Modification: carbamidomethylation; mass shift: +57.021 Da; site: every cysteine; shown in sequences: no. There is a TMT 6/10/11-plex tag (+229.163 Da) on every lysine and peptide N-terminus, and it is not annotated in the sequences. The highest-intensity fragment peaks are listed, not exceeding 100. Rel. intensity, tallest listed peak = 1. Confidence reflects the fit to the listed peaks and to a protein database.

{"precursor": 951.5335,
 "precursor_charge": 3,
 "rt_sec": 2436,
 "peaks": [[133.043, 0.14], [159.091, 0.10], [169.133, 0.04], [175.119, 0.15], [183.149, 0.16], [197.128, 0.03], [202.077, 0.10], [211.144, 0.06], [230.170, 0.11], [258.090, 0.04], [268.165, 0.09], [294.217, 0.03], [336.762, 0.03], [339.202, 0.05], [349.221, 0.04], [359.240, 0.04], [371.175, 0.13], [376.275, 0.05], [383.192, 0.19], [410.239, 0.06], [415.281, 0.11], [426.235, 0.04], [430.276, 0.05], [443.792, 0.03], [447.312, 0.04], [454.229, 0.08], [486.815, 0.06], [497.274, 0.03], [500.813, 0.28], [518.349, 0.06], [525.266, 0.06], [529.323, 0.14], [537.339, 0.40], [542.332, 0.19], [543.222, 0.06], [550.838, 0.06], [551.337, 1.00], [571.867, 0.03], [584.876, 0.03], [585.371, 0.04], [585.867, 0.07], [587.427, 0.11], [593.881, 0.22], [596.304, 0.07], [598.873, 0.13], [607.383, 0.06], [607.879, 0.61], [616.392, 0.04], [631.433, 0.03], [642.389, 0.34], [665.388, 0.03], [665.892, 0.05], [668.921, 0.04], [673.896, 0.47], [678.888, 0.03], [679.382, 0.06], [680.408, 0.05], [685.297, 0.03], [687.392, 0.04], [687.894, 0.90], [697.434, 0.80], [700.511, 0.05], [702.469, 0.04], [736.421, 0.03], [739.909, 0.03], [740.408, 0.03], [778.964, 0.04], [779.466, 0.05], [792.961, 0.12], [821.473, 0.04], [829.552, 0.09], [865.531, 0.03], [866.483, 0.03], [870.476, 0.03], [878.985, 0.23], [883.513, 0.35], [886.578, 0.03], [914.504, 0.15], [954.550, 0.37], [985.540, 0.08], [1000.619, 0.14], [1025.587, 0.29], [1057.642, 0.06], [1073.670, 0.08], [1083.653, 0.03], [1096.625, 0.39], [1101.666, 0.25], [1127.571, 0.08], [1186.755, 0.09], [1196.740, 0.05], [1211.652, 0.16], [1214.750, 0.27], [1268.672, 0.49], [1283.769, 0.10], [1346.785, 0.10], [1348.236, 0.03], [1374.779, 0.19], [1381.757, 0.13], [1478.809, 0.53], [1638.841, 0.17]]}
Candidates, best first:
1. KIEGNTICPLGDAAAWPVAAAIR, near certain
PTMs: only the fixed ones
Formula: C122[13C]8H212N32[15N]2O35S
Calculated monoisotopic mass: 2851.5784 Da
Mass error: +0.1 ppm
Share of listed intensity explained: 78%
Backbone bonds with an ion: 19 of 22
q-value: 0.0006
Neutral mass: 2851.579 Da
What each peak is:
- 133.043: imm(C(cam))
- 159.091: imm(W)
- 169.133: PV-CO internal
- 175.119: y(1)+
- 183.149: PL-CO internal
- 197.128: PV internal
- 211.144: PL internal
- 230.170: whole tag
- 258.090: CP internal
- 268.165: PLG internal
- 294.217: b(1)++
- 339.202: PVAA internal
- 349.221: y(7)++
- 359.240: y(3)+
- 371.175: ICP internal
- 383.192: PLGD internal
- 410.239: PVAAA internal
- 415.281: b(3)++
- 430.276: y(4)+
- 443.792: b(4)++
- 454.229: PLGDA internal
- 500.813: b(5)++
- 525.266: PLGDAA internal
- 542.332: b(6)-H2O++
- 551.337: b(6)++
- 587.427: b(1)+
- 598.873: b(7)-H2O++
- 607.879: b(7)++
- 678.888: b(8)-H2O++
- 679.382: b(8)-NH3++
- 680.408: y(7)-NH3+
- 687.894: b(8)++
- 697.434: y(7)+
- 700.511: b(2)+
- 736.421: b(9)++
- 739.909: y(15)++
- 740.408: y(15)++ isotope
- 792.961: b(10)++
- 821.473: b(11)++
- 829.552: b(3)+
- 866.483: y(8)-NH3+
- 870.476: b(12)-NH3++
- 878.985: b(12)++
- 883.513: y(8)+
- 886.578: b(4)+
- 914.504: b(13)++
- 954.550: y(9)+
- 985.540: b(15)++
- 1000.619: b(5)+
- 1025.587: y(10)+
- 1073.670: a(6)+
- 1083.653: b(6)-H2O+
- 1096.625: y(11)+
- 1101.666: b(6)+
- 1186.755: a(7)+
- 1196.740: b(7)-H2O+
- 1211.652: y(12)+
- 1214.750: b(7)+
- 1268.672: y(13)+
- 1346.785: a(8)+
- 1374.779: b(8)+
- 1381.757: y(14)+
- 1478.809: y(15)+
- 1638.841: y(16)+

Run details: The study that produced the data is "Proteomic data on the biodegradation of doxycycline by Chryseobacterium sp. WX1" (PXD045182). Source species: Chryseobacterium sp. P567. Sample details: strain: WX1; material: cells; time: 24 h; medium: doxycycline degradation medium. Enzyme used for proteolysis: trypsin. These are HCD spectra acquired on Orbitrap Exploris 480.